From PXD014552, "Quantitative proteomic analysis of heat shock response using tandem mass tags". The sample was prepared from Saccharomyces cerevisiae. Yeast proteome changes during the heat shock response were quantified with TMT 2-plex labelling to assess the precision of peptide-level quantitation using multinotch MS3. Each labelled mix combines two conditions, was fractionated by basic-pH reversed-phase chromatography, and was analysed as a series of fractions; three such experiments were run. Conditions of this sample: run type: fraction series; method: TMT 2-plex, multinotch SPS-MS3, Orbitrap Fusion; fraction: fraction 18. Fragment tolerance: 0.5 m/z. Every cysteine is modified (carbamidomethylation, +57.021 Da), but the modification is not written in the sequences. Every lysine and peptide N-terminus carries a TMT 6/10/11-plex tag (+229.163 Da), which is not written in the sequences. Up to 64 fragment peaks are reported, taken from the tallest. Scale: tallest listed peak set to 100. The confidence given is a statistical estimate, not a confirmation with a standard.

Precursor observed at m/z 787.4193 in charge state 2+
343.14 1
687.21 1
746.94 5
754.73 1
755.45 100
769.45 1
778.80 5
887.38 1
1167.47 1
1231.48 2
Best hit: no confident match
Observed mass: 1572.824 Da